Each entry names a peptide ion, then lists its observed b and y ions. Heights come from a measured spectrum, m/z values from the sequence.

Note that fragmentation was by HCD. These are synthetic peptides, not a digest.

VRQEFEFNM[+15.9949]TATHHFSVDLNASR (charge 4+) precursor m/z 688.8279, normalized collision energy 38
  175.119 Th / 27 y1
  256.177 Th / 11 b2
  257.143 Th / 9 b4++
  262.151 Th / 9 y2
  333.188 Th / 15 y3
  384.235 Th / 9 b3
  395.198 Th / 6 b6++
  447.231 Th / 36 y4
  513.278 Th / 65 b4
  560.315 Th / 71 y5
  568.270 Th / 4 y15+++
  573.289 Th / 27 y10++
  599.271 Th / 4 b9++
  641.818 Th / 17 y11++
  660.346 Th / 47 b5
  675.342 Th / 48 y6
  692.342 Th / 8 y12++
  727.860 Th / 18 y13++
  774.410 Th / 23 y7
  778.384 Th / 14 y14++
  789.389 Th / 100 b6
  861.442 Th / 54 y8
  908.923 Th / 4 y16++
  936.457 Th / 24 b7
  1008.511 Th / 56 y9
  1050.500 Th / 17 b8
  1145.570 Th / 37 y10
  1282.629 Th / 6 y11

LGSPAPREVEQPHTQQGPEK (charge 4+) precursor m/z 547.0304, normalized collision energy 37
  147.113 Th / 89 y1
  171.113 Th / 76 b2
  258.145 Th / 33 b3
  276.155 Th / 12 y2
  373.208 Th / 35 y3
  430.230 Th / 35 y4
  462.730 Th / 8 y8++
  511.257 Th / 39 y9++
  558.288 Th / 9 y5
  587.296 Th / 33 y15+++
  610.975 Th / 11 y16+++
  637.322 Th / 29 b18+++
  643.326 Th / 100 y17+++
  672.336 Th / 33 y18+++
  686.347 Th / 26 y6
  691.343 Th / 88 y19+++
  787.394 Th / 43 y7
  924.453 Th / 36 y8
  964.485 Th / 10 y17++
  1021.506 Th / 30 y9

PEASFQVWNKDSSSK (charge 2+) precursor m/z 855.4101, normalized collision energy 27
  147.113 Th / 5 y1
  227.103 Th / 35 b2
  234.145 Th / 16 y2
  298.140 Th / 39 b3
  321.177 Th / 11 y3
  385.172 Th / 19 b4
  408.209 Th / 49 y4
  523.236 Th / 18 y5
  532.240 Th / 14 b5
  651.331 Th / 12 y6
  651.809 Th / 4 b11++
  660.299 Th / 36 b6
  663.328 Th / 3 y11++
  695.325 Th / 3 b12++
  706.844 Th / 22 y12++
  742.362 Th / 100 y13++
  759.367 Th / 53 b7
  765.374 Th / 39 y7
  806.884 Th / 28 y14++
  945.446 Th / 10 b8
  951.453 Th / 92 y8
  1050.521 Th / 54 y9
  1059.489 Th / 4 b9
  1178.580 Th / 38 y10
  1302.611 Th / 30 b11
  1325.648 Th / 21 y11
  1389.643 Th / 3 b12
  1412.680 Th / 16 y12
  1483.718 Th / 11 y13

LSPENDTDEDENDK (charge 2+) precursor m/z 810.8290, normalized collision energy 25
  201.123 Th / 1 b2
  505.225 Th / 1 y4
  710.771 Th / 100 y12++
  754.287 Th / 9 y13++
  965.369 Th / 3 y8
  1080.396 Th / 1 y9
  1194.439 Th / 4 y10
  1323.482 Th / 1 y11
  1420.535 Th / 3 y12

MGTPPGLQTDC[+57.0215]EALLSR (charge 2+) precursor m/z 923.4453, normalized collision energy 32
  175.119 Th / 2 y1
  189.069 Th / 2 b2
  262.151 Th / 2 y2
  290.117 Th / 2 b3
  375.235 Th / 2 y3
  387.170 Th / 1 b4
  484.222 Th / 1 b5
  488.319 Th / 1 y4
  541.244 Th / 1 b6
  559.356 Th / 2 y5
  596.785 Th / 1 y10++
  654.328 Th / 1 b7
  688.399 Th / 1 y6
  730.364 Th / 14 y13++
  778.891 Th / 100 y14++
  782.387 Th / 1 b8
  829.414 Th / 1 y15++
  848.429 Th / 5 y7
  963.456 Th / 2 y8
  1064.504 Th / 6 y9
  1192.563 Th / 6 y10
  1305.647 Th / 2 y11
  1362.668 Th / 4 y12
  1459.721 Th / 11 y13
  1556.774 Th / 2 y14
  1657.821 Th / 1 y15
  1714.843 Th / 1 y16